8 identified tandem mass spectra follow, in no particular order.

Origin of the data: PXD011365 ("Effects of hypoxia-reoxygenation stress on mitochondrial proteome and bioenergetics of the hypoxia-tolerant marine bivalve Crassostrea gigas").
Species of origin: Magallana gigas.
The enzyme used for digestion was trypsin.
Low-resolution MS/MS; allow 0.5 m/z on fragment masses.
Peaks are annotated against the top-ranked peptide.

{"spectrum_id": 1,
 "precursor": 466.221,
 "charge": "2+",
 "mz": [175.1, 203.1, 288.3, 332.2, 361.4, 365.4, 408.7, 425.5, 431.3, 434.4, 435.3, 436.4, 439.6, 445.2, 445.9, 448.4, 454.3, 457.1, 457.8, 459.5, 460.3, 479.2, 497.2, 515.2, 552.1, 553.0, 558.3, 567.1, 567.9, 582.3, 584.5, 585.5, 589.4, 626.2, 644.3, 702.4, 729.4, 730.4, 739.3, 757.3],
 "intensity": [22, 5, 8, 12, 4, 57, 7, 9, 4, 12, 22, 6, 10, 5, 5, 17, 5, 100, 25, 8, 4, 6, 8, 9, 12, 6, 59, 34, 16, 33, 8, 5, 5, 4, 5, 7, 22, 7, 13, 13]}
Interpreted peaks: 457.1 -> precursor-H2O^2 | 365.4 -> y5^2 | 582.3 -> y4 | 435.3 -> y3 | 175.1 -> y1 or a2 | 729.4 -> y5 | 757.3 -> b6 | 739.3 -> b6-H2O | 332.2 -> b3-H2O | 497.2 -> b4 | 288.3 -> y2 | 730.4 -> y5 isotope | 408.7 -> y6^2 | 479.2 -> b4-H2O | 436.4 -> y3 isotope | 644.3 -> b5 | 203.1 -> b2 | 626.2 -> b5-H2O
Proposed peptide: DSFM[Oxidation]FIR - 0.99
Theoretical neutral mass: 930.4269 Da; Explained intensity: 57%

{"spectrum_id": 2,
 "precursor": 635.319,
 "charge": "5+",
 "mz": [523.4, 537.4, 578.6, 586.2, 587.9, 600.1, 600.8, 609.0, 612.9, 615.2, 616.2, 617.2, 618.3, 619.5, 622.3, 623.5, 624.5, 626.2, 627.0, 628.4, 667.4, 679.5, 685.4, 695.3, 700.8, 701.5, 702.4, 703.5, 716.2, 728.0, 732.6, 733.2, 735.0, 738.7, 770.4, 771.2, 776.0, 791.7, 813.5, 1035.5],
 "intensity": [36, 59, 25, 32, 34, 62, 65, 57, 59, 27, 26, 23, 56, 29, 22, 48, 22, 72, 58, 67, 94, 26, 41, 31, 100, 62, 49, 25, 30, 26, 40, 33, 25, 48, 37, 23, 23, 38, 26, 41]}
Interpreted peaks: 537.4 -> b9^2 | 738.7 -> y22^3 | 523.4 -> y15^3 | 587.9 -> b10^2 | 586.2 -> y17^3 | 578.6 -> y11^2 | 735.0 -> b21^3
Proposed peptide: DMGHEKDFLTVGSMGHTSSIALGVAMQKPK - 0.90
Theoretical neutral mass: 3171.5515 Da; Explained intensity: 15%

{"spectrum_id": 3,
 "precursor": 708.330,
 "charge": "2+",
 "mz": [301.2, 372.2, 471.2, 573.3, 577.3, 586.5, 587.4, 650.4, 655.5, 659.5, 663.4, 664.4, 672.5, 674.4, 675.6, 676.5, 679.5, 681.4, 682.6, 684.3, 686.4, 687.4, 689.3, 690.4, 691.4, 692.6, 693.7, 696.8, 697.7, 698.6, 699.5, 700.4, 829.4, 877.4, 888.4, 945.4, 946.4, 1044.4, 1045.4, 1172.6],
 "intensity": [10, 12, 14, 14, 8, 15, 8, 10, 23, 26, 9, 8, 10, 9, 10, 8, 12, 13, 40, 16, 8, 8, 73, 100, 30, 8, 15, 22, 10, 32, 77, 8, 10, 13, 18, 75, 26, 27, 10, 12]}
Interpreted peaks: 699.5 -> precursor-H2O^2 | 945.4 -> y9 | 1044.4 -> y10 | 946.4 -> y9 isotope | 888.4 -> y8 | 684.3 -> y6-H2O | 573.3 -> y5 | 471.2 -> b5 | 372.2 -> b4 | 1172.6 -> y12 | 301.2 -> b3 | 1045.4 -> y10 isotope | 686.4 -> a8
Proposed peptide: NEGAVGGEEGNNLR - 0.90
Theoretical neutral mass: 1414.6437 Da; Explained intensity: 37%

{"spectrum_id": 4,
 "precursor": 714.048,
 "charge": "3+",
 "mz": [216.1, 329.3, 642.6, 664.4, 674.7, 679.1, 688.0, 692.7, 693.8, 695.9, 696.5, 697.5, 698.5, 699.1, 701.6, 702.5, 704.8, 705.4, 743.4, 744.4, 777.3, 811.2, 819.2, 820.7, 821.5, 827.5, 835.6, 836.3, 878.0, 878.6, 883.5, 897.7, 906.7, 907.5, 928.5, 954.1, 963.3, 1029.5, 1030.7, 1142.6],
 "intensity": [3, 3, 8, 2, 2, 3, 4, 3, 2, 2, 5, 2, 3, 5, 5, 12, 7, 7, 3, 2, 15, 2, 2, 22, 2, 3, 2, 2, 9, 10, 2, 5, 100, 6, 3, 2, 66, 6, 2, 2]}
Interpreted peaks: 906.7 -> y17^2 | 963.3 -> y18^2 | 820.7 -> y15^2 | 777.3 -> y14^2 | 878.0 -> y16^2 | 642.6 -> y18^3 | 216.1 -> b2 | 679.1 -> y12^2 | 329.3 -> b3 | 827.5 -> y7 | 954.1 -> y18-H2O^2 | 811.2 -> b16^2
Proposed peptide: TNIGDSPVTVDTLGHLPYLK - 0.90
Theoretical neutral mass: 2139.1212 Da; Explained intensity: 69%

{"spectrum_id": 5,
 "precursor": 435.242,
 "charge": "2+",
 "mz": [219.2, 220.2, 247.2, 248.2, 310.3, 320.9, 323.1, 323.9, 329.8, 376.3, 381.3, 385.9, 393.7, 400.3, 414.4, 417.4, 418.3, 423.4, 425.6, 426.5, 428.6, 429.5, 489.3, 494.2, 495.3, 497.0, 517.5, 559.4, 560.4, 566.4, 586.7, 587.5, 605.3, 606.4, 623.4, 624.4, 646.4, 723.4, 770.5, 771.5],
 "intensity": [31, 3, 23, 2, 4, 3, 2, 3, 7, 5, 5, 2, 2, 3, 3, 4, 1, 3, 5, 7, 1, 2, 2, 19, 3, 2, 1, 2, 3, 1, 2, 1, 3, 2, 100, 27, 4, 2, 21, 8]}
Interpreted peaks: 623.4 -> y5 | 219.2 -> a2 | 624.4 -> y5 isotope | 247.2 -> b2 | 770.5 -> y6 | 494.2 -> y4 | 771.5 -> y6 isotope | 426.5 -> precursor-H2O^2 | 376.3 -> b3 | 381.3 -> y3 | 310.3 -> y2 | 605.3 -> y5-H2O | 495.3 -> y4 isotope | 560.4 -> b5 | 489.3 -> b4 | 385.9 -> y6^2 | 723.4 -> b6
Proposed peptide: VFELAYK - 0.99
Theoretical neutral mass: 868.4695 Da; Explained intensity: 82%

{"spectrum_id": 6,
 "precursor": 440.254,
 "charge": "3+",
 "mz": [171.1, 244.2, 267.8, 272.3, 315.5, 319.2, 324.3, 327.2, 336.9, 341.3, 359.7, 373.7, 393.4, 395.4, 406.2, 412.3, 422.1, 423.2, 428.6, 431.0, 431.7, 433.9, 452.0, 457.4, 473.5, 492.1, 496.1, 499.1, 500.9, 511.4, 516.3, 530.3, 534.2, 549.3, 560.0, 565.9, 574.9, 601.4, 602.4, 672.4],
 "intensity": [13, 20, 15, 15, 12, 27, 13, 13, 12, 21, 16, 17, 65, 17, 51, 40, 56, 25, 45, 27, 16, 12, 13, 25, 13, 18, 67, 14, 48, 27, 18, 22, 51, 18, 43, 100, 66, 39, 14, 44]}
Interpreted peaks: 574.9 -> y11^2 | 393.4 -> b8^2 | 534.2 -> y5 | 406.2 -> y4 | 500.9 -> b10^2 | 672.4 -> b7 | 601.4 -> b6 | 319.2 -> y3 | 457.4 -> b9^2 | 530.3 -> b5 | 244.2 -> y2-H2O | 516.3 -> y5-H2O | 395.4 -> y8^2 | 359.7 -> y7^2 | 267.8 -> y5^2 | 602.4 -> b6 isotope | 324.3 -> y6^2 | 171.1 -> b2 | 452.0 -> y9^2 | 336.9 -> b7^2
Proposed peptide: VAFVLAALQSGSR - 0.99
Theoretical neutral mass: 1317.7405 Da; Explained intensity: 50%

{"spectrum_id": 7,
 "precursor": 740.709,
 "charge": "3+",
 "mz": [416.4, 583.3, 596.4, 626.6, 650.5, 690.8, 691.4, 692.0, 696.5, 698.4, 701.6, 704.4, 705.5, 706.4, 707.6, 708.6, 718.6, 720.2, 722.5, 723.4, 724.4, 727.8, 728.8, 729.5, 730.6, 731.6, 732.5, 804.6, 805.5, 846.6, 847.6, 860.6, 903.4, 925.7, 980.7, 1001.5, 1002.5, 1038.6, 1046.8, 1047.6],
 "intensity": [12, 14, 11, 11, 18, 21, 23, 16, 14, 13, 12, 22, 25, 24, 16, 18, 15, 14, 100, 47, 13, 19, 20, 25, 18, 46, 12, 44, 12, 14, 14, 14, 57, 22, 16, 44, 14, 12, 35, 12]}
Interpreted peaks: 722.5 -> b13-H2O^2 | 903.4 -> y8 | 731.6 -> b13^2 | 804.6 -> y14^2 | 1046.8 -> y18^2 | 925.7 -> y16^2 | 650.5 -> b11-H2O^2 | 846.6 -> y7 | 416.4 -> y3
Proposed peptide: KNQNQPLQQTHGSVEDQLR - 0.90
Theoretical neutral mass: 2219.1043 Da; Explained intensity: 38%

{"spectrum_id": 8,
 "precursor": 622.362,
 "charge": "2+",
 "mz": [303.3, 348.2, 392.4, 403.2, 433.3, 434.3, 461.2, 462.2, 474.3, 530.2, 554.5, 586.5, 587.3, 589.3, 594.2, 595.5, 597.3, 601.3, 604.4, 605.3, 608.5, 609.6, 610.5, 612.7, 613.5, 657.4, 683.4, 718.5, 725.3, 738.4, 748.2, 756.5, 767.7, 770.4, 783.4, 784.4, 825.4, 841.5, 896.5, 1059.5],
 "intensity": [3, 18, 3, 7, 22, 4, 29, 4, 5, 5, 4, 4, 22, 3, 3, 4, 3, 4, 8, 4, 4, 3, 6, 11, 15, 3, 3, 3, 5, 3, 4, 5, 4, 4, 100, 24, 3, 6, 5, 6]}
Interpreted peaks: 783.4 -> y8 | 461.2 -> b4 | 784.4 -> y8 isotope | 587.3 -> y6 | 433.3 -> a4 | 348.2 -> b3 | 613.5 -> precursor-H2O^2 | 403.2 -> y4 | 841.5 -> b8 | 1059.5 -> y10 | 474.3 -> y5 | 896.5 -> y9 | 770.4 -> b7 | 462.2 -> b4 isotope | 392.4 -> y8^2 | 657.4 -> b6
Proposed peptide: LAYIPVIAGGNR - 0.99
Theoretical neutral mass: 1242.7085 Da; Explained intensity: 73%